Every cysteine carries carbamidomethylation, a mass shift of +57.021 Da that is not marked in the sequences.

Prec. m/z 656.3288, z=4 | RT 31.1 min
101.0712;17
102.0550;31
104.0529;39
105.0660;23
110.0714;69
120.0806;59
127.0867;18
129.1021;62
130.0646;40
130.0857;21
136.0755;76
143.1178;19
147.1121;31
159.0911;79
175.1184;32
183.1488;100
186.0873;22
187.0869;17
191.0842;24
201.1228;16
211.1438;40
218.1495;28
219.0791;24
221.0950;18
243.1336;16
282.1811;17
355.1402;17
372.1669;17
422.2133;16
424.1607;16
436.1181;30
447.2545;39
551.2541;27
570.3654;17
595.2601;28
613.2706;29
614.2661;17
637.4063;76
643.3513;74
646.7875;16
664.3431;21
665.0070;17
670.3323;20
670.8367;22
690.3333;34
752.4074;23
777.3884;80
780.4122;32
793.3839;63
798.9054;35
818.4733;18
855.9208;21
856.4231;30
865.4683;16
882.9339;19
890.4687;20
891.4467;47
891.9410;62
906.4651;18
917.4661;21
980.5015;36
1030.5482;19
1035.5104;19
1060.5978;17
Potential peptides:
- QGWSATPIANGSLGHDIHHPRGDAK [very strong]
Modified residues: none
Theoretical neutral mass: 2621.2847 Da
Share of listed intensity explained: 42%
Bonds covered: 12 of 24
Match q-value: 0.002
Precursor neutral mass: 2621.286 Da
Residues whose order the peaks leave open: Q1-G2, S4-I8, G11-L13, G14-D16, P20-D23
Fragment matches:
ion	m/z
imm W	159.0911
y6	643.3513
imm H	110.0714
y1-H2O	129.1021
y17++ 13C	891.9410
y17++	891.4467
y15++	798.9054
y7	780.4122
y1	147.1121
y16++ 13C	856.4231
b6-H2O	613.2706
y2	218.1495
b2	186.0873
y12++ 13C	670.8367
y8	917.4661
y16++	855.9208
y1-NH3	130.0857
y12++	670.3323
y17-NH3++	882.9339
y9	1030.5482
b3-NH3	355.1402
a1	101.0712
b3	372.1669
PIA internal	282.1811
y4-NH3++	187.0869
b6-NH3	614.2661
y2-NH3	201.1228

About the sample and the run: The proteins underwent trypsin digestion. The peptide ions were fragmented by HCD; the mass spectrometer was Q Exactive.